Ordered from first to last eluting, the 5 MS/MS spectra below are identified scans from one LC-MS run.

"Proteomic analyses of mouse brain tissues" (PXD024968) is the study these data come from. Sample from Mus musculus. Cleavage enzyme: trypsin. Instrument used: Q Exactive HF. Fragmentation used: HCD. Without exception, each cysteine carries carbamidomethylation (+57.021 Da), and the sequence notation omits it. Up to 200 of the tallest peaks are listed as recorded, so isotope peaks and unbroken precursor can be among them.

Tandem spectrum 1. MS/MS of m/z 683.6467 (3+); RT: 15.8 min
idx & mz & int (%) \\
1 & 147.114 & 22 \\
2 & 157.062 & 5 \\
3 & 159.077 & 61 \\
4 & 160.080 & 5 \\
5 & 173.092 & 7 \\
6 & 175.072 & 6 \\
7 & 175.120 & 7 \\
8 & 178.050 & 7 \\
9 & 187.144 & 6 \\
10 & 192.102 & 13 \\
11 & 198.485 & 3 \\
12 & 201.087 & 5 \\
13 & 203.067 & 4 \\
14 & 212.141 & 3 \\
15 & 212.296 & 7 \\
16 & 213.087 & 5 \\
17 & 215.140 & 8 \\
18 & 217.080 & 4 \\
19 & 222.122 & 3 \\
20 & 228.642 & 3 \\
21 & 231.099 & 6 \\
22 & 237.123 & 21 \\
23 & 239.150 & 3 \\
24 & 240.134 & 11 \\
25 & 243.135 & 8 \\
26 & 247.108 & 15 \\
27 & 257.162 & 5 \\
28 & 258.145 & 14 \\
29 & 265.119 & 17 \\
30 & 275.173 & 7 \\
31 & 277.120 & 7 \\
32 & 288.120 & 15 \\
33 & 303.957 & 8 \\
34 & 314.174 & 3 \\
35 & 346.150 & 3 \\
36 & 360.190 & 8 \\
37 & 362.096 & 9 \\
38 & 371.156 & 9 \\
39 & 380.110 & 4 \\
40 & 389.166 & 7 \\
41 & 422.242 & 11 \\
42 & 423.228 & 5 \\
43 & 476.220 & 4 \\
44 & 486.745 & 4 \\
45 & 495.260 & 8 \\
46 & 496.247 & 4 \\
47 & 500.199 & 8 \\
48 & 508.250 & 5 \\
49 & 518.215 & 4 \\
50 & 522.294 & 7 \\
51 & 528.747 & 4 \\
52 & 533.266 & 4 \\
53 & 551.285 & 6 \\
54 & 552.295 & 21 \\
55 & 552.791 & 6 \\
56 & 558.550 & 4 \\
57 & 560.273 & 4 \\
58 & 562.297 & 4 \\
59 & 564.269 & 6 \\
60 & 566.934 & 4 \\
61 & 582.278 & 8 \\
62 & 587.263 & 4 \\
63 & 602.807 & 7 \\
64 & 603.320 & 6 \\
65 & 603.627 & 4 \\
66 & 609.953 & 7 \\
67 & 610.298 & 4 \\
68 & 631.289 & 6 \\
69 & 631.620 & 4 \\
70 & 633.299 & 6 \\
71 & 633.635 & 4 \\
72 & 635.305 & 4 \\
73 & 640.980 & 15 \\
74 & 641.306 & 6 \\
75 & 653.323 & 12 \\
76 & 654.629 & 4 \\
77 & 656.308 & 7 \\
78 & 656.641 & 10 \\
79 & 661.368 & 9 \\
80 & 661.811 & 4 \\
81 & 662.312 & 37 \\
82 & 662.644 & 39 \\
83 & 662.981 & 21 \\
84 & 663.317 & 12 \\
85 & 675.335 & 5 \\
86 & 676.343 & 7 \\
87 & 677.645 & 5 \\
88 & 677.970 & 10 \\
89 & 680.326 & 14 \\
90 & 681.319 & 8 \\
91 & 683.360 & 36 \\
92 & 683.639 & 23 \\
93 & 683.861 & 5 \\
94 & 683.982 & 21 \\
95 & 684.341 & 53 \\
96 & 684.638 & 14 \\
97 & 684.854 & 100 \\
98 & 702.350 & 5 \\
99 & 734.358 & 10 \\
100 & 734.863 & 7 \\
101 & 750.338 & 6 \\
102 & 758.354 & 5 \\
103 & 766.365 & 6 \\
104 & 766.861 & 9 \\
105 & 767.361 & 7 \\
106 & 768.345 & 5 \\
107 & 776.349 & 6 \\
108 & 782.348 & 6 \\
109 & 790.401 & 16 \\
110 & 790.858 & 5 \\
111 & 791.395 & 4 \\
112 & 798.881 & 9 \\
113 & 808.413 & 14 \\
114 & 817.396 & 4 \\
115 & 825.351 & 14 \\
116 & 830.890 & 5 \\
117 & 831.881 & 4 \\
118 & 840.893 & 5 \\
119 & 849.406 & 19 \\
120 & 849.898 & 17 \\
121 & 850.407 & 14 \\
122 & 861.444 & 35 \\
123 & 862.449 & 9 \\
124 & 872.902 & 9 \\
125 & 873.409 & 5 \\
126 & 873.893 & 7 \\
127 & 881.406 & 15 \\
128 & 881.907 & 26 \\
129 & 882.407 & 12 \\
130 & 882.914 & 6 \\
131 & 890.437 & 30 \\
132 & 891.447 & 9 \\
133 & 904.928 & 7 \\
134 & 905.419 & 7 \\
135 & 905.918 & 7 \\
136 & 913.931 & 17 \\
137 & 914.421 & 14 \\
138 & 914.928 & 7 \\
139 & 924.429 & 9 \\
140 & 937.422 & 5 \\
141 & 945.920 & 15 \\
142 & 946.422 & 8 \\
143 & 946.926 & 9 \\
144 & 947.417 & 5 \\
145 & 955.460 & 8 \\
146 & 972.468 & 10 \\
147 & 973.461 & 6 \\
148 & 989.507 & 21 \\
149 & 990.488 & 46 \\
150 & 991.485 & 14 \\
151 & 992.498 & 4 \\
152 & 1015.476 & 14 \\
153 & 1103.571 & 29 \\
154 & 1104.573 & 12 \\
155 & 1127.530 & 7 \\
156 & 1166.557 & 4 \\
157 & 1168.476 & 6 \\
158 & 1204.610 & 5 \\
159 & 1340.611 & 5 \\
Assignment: SAETEKEM(+15.99)ATM(+15.99)KEEFQK
Est. probability: 99%
PTMs: oxidation on M8 and oxidation on M11; Formula: C84H137N21O34S2; Stretches of unproven order: S1-A2, K6-M8
Fragment annotation:
y1 147.11
y2 275.17
y3 422.24
y4 551.29
y5 680.33
y6 808.41
y7 955.46
y8^2+ 528.75
y9 1127.53
y9^2+ 564.27
y12^2+ 766.37
y13^2+ 830.89
y14^2+ 881.41
y15^2+ 945.92
b2 159.08
b3 288.12
b4 389.17
b5 518.22
y2-H2O 257.16
y2-NH3 258.15
y4-H2O 533.27
y5-H2O 662.31
y6-H2O 790.40
y13-CH4SO^2+ 798.88
y14-CH4SO^2+ 849.41
y14-NH3^2+ 872.90
y15-CH4SO^2+ 913.93
y15-NH3^2+ 937.42
b4-H2O 371.16
b5-H2O 500.20
prec-H2O^3+ 677.65
prec-NH3^3+ 677.97
int KEM(+15.99)A 476.22
b2 isotope 160.08
y5-H2O isotope 663.32
y12^2+ isotope 766.86
y12^2+ 2nd isotope 767.36
y14-NH3^2+ isotope 873.41
y14^2+ isotope 881.91
y14^2+ 2nd isotope 882.41
y14^2+ 3rd isotope 882.91
y15^2+ isotope 946.42
y15^2+ 2nd isotope 946.93
Apparently also in the isolation window: YTIEAENQSGKK, 2+, precursor 684.34. Ions: b2 265.12, y6 661.37, y8 861.44, y9 990.49, y10 1103.57

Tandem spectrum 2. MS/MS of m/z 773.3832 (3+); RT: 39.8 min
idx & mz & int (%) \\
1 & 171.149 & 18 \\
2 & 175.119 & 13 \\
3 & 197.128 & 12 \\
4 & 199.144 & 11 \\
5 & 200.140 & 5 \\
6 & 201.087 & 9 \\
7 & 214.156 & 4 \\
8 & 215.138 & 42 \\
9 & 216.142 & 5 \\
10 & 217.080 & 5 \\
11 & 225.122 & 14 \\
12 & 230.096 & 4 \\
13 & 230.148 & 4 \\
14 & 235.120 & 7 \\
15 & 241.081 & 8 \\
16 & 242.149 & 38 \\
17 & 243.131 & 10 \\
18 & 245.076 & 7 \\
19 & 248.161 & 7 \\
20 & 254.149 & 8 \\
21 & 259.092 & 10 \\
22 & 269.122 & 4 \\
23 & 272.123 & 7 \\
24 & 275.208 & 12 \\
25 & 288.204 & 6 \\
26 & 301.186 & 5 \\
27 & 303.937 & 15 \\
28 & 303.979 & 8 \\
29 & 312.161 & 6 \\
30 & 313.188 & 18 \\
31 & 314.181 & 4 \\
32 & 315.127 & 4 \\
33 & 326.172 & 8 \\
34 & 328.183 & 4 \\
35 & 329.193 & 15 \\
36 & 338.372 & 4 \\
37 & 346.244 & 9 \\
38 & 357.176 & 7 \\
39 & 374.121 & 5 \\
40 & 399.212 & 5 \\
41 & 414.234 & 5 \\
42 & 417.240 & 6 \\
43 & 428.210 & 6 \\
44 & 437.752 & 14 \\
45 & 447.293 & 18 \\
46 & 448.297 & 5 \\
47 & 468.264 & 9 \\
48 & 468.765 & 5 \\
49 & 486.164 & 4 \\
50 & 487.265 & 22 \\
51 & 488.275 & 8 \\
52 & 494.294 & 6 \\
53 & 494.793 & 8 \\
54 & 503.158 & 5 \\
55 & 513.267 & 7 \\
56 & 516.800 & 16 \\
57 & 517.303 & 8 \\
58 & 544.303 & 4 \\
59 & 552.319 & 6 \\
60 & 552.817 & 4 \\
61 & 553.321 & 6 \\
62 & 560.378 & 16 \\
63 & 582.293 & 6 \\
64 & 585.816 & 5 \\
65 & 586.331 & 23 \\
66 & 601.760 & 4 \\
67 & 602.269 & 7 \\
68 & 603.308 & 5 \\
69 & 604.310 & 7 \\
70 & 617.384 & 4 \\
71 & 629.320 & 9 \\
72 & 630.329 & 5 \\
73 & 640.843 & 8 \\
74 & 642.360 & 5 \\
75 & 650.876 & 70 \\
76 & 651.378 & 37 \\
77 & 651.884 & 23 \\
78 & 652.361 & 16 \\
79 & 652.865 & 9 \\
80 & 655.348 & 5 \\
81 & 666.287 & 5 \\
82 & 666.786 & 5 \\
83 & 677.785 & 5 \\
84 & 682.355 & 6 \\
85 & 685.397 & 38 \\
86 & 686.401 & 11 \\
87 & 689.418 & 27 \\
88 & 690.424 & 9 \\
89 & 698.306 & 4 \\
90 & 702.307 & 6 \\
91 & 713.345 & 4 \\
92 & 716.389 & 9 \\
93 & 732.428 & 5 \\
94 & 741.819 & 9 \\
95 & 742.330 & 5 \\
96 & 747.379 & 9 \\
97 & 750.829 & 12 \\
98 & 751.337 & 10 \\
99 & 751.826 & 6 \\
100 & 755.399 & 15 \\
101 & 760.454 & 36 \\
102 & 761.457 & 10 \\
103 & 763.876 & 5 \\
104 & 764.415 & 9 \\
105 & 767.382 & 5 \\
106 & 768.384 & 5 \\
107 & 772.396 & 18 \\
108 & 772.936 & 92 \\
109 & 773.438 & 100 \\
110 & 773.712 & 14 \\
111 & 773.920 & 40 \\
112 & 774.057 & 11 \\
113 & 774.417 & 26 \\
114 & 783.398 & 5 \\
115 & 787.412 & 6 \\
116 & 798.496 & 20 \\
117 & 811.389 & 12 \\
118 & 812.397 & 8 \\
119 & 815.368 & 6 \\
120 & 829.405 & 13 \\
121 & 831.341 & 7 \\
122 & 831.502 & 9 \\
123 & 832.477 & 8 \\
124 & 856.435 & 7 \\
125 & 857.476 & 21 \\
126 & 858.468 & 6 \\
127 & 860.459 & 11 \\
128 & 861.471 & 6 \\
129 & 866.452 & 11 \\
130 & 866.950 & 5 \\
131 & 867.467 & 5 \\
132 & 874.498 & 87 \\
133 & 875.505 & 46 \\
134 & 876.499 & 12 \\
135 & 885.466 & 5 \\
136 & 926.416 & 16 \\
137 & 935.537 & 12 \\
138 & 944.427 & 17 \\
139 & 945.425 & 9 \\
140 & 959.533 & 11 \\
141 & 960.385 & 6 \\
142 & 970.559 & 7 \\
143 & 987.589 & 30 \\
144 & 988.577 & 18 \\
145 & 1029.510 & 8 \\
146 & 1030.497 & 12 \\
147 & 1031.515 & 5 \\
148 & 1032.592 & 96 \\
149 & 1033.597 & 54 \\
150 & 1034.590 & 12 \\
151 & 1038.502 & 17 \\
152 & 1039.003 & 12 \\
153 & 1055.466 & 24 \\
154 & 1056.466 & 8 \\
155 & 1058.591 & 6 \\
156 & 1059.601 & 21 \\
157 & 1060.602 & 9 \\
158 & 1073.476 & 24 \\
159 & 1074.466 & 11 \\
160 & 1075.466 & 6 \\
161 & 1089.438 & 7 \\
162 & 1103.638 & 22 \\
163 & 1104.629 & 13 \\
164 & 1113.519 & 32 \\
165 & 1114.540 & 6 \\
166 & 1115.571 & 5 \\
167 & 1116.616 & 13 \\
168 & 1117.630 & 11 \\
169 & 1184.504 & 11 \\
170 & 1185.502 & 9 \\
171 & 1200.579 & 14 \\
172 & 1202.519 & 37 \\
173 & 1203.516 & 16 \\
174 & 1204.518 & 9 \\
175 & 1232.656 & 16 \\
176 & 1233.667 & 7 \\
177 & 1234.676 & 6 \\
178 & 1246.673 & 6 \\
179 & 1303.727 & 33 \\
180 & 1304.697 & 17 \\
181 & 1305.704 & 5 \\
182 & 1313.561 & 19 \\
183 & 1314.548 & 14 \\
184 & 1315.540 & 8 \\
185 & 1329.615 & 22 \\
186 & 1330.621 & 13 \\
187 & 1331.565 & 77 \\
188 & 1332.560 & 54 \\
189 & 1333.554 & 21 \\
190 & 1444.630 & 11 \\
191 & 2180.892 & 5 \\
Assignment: ELTERAEDEEEINAELTAKK
Est. probability: 99%
PTMs: none; Formula: C96H160N26O40; Source protein: Myosin-4 (Myh4, Q5SX39); Organism: Mus musculus; Stretches of unproven order: E1-L2, T3-R5, A6-E7
Fragment annotation:
y2 275.21
y3 346.24
y4 447.29
y5 560.38
y6 689.42
y7 760.45
y8 874.50
y8^2+ 437.75
y9 987.59
y9^2+ 494.29
y10 1116.62
y18^2+ 1038.50
b2 243.13
b5 629.32
b7 829.41
b8 944.43
b9 1073.48
b10 1202.52
b10^2+ 601.76
b11 1331.57
b11^2+ 666.29
b12 1444.63
b14^2+ 815.37
y8-NH3 857.48
y9-NH3 970.56
y18-H2O^2+ 1029.51
b2-H2O 225.12
b3-H2O 326.17
b6-H2O 682.36
b7-H2O 811.39
b8-H2O 926.42
b9-H2O 1055.47
b10-H2O 1184.50
b11-H2O 1313.56
b11-NH3 1314.55
a2 215.14
prec-H2O^3+ 767.38
int AK 200.14
int AE 201.09
int ED-CO 217.08
int EE-H2O 241.08
int ED 245.08
int EE 259.09
int TAK 301.19
int NAE 315.13
int EIN 357.18
int EDE 374.12
int EINA 428.21
int EDEE 503.16
a2 isotope 216.14
y4 isotope 448.30
b5 isotope 630.33
b11^2+ isotope 666.79
y6 isotope 690.42
y7 isotope 761.46
b7-H2O isotope 812.40
y8 isotope 875.51
b8 isotope 945.43
y18^2+ isotope 1039.00
b9-H2O isotope 1056.47
b10-H2O isotope 1185.50
b10 isotope 1203.52
b10 2nd isotope 1204.52
b11 isotope 1332.56
b11 2nd isotope 1333.55

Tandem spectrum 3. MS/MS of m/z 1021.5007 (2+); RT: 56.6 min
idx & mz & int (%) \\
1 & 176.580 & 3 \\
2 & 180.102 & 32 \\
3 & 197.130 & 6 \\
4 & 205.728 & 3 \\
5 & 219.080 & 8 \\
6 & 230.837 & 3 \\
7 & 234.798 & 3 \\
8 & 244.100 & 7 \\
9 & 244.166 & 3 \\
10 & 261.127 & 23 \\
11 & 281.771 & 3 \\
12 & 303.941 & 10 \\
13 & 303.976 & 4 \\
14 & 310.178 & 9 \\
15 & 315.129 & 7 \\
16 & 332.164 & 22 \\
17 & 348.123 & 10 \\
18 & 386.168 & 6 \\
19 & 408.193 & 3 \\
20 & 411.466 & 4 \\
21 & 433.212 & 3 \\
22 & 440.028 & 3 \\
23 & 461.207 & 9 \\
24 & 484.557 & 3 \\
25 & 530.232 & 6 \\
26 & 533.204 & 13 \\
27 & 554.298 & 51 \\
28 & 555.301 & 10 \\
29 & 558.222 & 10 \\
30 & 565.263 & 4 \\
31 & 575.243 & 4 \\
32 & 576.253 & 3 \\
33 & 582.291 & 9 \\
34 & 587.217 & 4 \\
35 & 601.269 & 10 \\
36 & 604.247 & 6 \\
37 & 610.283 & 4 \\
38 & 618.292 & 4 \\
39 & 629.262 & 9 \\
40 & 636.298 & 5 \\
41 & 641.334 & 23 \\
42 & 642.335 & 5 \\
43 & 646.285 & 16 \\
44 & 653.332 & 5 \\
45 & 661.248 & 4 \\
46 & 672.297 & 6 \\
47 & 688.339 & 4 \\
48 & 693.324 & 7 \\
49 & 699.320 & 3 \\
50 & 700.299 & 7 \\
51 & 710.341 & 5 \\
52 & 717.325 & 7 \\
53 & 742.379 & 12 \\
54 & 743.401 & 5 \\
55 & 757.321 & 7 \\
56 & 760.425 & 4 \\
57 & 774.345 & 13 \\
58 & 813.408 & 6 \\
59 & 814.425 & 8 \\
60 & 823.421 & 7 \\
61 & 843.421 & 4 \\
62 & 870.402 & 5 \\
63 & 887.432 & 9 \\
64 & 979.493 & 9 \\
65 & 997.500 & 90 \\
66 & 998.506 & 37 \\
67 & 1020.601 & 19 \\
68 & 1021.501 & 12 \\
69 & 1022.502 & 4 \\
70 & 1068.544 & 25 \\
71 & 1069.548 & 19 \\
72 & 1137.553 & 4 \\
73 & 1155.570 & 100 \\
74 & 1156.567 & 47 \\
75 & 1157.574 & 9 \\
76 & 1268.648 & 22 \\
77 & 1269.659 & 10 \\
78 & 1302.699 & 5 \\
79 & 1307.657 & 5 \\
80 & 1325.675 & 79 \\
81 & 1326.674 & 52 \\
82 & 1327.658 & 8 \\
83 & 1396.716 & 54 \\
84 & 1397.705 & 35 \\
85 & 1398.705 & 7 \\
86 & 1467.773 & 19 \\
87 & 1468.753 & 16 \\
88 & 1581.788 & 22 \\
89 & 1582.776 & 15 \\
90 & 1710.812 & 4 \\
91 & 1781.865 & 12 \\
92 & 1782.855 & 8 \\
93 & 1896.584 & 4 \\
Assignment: IM(+15.99)AENAAGISAPSATSPFYK
Est. probability: 99%
PTMs: oxidation on M2; Formula: C90H140N22O30S; Source protein: Titin (Ttn, A2ASS6); Organism: Mus musculus; Stretches of unproven order: I1-M2, P12-S13, P17-F18, Y19-K20
Fragment annotation:
y2 310.18
y4 554.30
y5 641.33
y6 742.38
y7 813.41
y9 997.50
y10 1068.54
y11 1155.57
y12 1268.65
y13 1325.68
y14 1396.72
y15 1467.77
y16 1581.79
y17 1710.81
y18 1781.87
b2 261.13
b3 332.16
b4 461.21
b5 575.24
b6 646.29
b7 717.33
b8 774.35
b9 887.43
y9-H2O 979.49
y11-H2O 1137.55
y13-H2O 1307.66
b2-CH4SO 197.13
b5-NH3 558.22
b6-CH4SO 582.29
b6-NH3 629.26
b7-H2O 699.32
b7-NH3 700.30
b8-NH3 757.32
b9-NH3 870.40
a4 433.21
a6 618.29
prec^2+ 1021.50
int M(+15.99)A 219.08
int AEN 315.13
int M(+15.99)AE 348.12
int AENA 386.17
int PFY 408.19
y4 isotope 555.30
y5 isotope 642.34
y9 isotope 998.51
y10 isotope 1069.55
y11 isotope 1156.57
y11 2nd isotope 1157.57
y12 isotope 1269.66
y13 isotope 1326.67
y18 isotope 1782.86

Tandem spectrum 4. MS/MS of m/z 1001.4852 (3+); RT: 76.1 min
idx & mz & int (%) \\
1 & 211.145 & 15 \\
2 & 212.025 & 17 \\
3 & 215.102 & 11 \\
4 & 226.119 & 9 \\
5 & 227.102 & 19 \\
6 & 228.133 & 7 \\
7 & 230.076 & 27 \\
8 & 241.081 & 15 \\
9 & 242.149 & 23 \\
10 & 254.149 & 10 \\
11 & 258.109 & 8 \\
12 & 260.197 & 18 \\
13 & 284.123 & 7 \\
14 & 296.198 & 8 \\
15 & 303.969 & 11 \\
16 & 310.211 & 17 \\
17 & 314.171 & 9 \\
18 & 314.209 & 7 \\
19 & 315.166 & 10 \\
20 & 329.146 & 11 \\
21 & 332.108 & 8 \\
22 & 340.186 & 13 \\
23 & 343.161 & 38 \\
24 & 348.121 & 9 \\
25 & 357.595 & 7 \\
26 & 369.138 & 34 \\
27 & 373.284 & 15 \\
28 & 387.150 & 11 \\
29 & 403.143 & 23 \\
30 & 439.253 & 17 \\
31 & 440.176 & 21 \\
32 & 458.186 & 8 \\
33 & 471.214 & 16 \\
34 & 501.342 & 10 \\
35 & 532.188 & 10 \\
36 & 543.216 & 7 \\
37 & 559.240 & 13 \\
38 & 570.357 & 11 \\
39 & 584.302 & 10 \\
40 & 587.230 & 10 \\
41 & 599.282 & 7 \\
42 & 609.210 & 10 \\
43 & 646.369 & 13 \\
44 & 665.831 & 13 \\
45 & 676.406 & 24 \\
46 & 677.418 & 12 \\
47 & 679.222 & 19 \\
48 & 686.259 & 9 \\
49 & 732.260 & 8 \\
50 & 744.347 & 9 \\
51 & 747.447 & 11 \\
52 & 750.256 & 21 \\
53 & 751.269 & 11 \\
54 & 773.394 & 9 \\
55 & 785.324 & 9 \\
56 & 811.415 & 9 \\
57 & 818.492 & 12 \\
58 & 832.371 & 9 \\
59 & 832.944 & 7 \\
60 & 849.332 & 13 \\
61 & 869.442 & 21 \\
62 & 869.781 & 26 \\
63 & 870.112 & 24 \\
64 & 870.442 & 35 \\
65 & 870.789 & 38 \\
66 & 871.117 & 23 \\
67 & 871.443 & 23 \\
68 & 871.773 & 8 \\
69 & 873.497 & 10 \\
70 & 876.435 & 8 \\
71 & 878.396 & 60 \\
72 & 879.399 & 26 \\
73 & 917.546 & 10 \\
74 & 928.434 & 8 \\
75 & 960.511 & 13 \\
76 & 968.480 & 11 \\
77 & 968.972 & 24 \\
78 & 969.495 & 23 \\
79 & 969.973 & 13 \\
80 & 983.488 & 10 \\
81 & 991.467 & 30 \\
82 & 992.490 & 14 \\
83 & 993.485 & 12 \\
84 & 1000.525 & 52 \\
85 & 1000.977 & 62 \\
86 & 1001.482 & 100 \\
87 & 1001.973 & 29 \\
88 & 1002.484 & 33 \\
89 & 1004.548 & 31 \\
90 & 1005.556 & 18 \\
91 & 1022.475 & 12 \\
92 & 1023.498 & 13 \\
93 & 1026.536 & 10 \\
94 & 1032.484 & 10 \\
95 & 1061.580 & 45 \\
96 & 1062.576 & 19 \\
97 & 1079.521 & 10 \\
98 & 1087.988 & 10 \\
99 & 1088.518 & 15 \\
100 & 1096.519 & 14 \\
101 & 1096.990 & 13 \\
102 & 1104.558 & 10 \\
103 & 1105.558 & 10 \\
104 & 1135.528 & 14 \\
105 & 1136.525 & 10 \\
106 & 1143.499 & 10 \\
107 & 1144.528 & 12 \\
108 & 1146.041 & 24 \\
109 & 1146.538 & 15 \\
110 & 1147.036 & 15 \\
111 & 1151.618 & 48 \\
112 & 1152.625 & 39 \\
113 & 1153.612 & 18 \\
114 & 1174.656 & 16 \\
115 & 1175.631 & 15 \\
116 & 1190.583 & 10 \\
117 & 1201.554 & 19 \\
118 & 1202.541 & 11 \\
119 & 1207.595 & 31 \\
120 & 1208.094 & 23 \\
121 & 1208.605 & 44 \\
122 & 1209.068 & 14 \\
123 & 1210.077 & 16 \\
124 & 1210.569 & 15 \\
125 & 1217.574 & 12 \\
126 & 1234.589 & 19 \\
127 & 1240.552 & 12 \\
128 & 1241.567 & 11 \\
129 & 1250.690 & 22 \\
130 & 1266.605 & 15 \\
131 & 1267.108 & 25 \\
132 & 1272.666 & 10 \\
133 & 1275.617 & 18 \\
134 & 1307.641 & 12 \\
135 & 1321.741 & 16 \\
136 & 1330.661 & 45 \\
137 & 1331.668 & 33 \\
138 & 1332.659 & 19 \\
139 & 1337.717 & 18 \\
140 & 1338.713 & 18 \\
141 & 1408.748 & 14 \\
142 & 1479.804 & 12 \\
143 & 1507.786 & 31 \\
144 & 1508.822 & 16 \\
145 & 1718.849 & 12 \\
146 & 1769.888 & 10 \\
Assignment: NDLQLQVQSEADSLADAEERCEQLIK
Est. probability: 90%
PTMs: only the fixed ones; Formula: C123H204N36O49S; Source protein: Myosin-8 (Myh8, P13542); Organism: Mus musculus; Stretches of unproven order: N1-D2, E10-D16, A17-E22, I25-K26
Fragment annotation:
y2 260.20
y3 373.28
y4 501.34
y10 1275.62
y18^2+ 1032.48
y19^2+ 1096.52
y20^2+ 1146.04
y21^2+ 1210.08
y22^2+ 1266.61
y23^2+ 1330.66
b2 230.08
b3 343.16
b4 471.21
b5 584.30
b7 811.42
b9 1026.54
y6-NH3 773.39
y19-NH3^2+ 1087.99
y21-NH3^2+ 1201.55
b11-H2O 1208.61
a3 315.17
prec^3+ 1001.48
int ADA 258.11
int ADAE 387.15
int SEAD 403.14
y20^2+ isotope 1146.54
y20^2+ 2nd isotope 1147.04
y21^2+ isotope 1210.57
y22^2+ isotope 1267.11

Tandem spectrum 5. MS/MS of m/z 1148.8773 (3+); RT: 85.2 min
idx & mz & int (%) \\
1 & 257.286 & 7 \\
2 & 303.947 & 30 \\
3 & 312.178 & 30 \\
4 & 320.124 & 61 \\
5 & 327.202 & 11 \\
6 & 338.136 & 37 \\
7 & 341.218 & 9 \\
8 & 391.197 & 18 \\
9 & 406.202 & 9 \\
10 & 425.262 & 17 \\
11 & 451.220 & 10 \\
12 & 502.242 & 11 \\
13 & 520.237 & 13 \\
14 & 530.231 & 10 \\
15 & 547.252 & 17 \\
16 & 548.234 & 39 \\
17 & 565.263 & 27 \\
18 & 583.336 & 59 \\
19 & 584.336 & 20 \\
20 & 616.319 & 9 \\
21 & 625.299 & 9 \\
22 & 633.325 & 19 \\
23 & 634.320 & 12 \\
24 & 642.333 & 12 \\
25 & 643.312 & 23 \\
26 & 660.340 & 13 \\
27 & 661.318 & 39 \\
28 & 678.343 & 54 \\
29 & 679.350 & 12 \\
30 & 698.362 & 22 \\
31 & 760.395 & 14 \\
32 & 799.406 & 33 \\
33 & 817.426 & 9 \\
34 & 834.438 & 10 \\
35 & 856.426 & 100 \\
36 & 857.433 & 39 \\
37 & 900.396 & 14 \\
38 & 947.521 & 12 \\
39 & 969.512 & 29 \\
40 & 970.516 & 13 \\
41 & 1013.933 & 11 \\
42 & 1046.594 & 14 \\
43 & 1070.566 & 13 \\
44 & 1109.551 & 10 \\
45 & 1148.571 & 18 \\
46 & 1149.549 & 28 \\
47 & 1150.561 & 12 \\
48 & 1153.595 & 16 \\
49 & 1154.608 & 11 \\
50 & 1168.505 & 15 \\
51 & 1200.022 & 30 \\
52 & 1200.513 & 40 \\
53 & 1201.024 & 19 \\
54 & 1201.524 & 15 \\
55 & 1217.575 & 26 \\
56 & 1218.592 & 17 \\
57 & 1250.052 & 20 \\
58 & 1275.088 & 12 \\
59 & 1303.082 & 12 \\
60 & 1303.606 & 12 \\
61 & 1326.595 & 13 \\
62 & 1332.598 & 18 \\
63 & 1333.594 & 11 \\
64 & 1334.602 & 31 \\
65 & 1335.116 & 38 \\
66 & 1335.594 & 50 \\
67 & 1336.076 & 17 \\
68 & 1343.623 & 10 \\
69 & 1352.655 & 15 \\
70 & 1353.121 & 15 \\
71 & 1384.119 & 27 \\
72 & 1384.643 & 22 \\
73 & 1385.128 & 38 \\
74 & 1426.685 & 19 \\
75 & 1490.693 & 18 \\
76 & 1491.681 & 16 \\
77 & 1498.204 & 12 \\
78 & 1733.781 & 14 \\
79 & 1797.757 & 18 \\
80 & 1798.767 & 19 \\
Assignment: SSYLNIVGLVGSIDNDFCGTDM(+15.99)TIGTDSALHR
Est. probability: 99%
PTMs: oxidation on M22; Formula: C145H230N40O53S2; Source protein: ATP-dependent 6-phosphofructokinase, muscle type (Pfkm, P47857); Organism: Mus musculus; Stretches of unproven order: S1-Y3, G11-D14, N15-D16, F17-C18, G19-T20, S28-A29, H31-R32
Fragment annotation:
y2 312.18
y3 425.26
y5 583.34
y6 698.36
y7 799.41
y8 856.43
y9 969.51
y10 1070.57
y11 1217.58
y12 1332.60
y14 1490.69
y16 1797.76
y18^2+ 1013.93
y22^2+ 1200.02
y25^2+ 1334.60
y26^2+ 1384.12
b3 338.14
b4 451.22
b5 565.26
b6 678.34
b8 834.44
b9 947.52
b10 1046.59
y7-H2O^2+ 391.20
y11-CH4SO 1153.60
y14-CH4SO 1426.69
y16-CH4SO 1733.78
b3-H2O 320.12
b5-H2O 547.25
b5-NH3 548.23
b6-H2O 660.34
b6-NH3 661.32
b7-NH3 760.40
int NIV 327.20
int LNI 341.22
y5 isotope 584.34
b6 isotope 679.35
y8 isotope 857.43
y9 isotope 970.52
y11-CH4SO isotope 1154.61
y12 isotope 1333.59
y16 isotope 1798.77